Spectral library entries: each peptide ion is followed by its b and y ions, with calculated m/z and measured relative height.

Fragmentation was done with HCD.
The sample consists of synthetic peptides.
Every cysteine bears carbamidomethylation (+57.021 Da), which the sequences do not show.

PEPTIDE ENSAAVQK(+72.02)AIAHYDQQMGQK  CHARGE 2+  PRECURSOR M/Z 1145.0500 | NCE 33
```
147.1128 289 "y1"
244.0928 199 "b2"
331.1248 220 "b3"
332.1928 489 "y3"
402.1619 253 "b4"
463.2333 359 "y4"
473.1991 383 "b5"
572.2675 190 "b6"
719.3505 233 "y6"
834.3774 490 "y7"
859.4200 178 "y14^2"
944.4727 126 "y16^2"
997.4407 452 "y8"
1134.4996 529 "y9"
1205.5367 999 "y10"
1318.6208 268 "y11"
1389.6580 577 "y12"
1589.7740 376 "y13"
1717.8326 218 "y14"
```

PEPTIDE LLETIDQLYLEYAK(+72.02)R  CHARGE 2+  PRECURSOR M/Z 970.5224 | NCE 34
```
175.1190 396 "y1"
227.1754 686 "b2"
356.2180 167 "b3"
375.2350 129 "y2"
446.2722 202 "y3"
457.2657 173 "b4"
609.3355 477 "y4"
685.3767 35 "b6"
738.3781 378 "y5"
813.4352 51 "b7"
851.4622 522 "y6"
1014.5255 999 "y7"
1127.6095 456 "y8"
1255.6681 483 "y9"
1370.6951 872 "y10"
1483.7792 252 "y11"
1584.8268 223 "y12"
1713.8694 94 "y13"
```

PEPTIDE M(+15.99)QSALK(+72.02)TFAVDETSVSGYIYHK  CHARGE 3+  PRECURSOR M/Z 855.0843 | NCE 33
```
147.1128 340 "y1"
276.1013 308 "b2"
284.1717 434 "y2"
363.1333 159 "b3"
374.1889 111 "b6^2"
424.7128 127 "b7^2"
434.1704 209 "b4"
447.2350 363 "y3"
498.2469 149 "b8^2"
533.7655 174 "b9^2"
547.2545 217 "b5"
560.3191 238 "y4"
583.2997 75 "b10^2"
642.3170 56 "y11^2"
723.3824 118 "y5"
747.3705 193 "b6"
780.4039 420 "y6"
848.4182 414 "b7"
858.4174 60 "y15^2"
867.4359 999 "y7"
908.9412 83 "y16^2"
966.5043 290 "y8"
995.4866 77 "b8"
1053.5364 536 "y9"
1066.5238 230 "b9"
1154.5841 428 "y10"
1165.5922 156 "b10"
1283.6266 190 "y11"
1398.6536 652 "y12"
1497.7220 394 "y13"
1568.7592 170 "y14"
1715.8275 116 "y15"
1816.8752 91 "y16"
```

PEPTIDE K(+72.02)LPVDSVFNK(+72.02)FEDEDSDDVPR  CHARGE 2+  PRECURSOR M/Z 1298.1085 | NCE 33
```
175.1190 336 "y1"
272.1717 641 "y2"
314.2074 325 "b2"
371.2401 999 "y3"
411.2602 205 "b3"
486.2671 512 "y4"
601.2940 89 "y5"
688.3260 492 "y6"
803.3530 168 "y7"
932.3956 448 "y8"
1047.4225 293 "y9"
1176.4651 372 "y10"
1323.5336 542 "y11"
1523.6497 245 "y12"
1637.6925 180 "y13"
1784.7610 248 "y14"
```

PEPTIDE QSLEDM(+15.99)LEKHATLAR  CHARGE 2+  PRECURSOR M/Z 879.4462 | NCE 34
```
175.1190 999 "y1"
216.0979 266 "b2"
246.1561 252 "y2"
329.1819 397 "b3"
359.2401 357 "y3"
458.2245 177 "b4"
573.2515 222 "b5"
815.4169 206 "y14^2"
```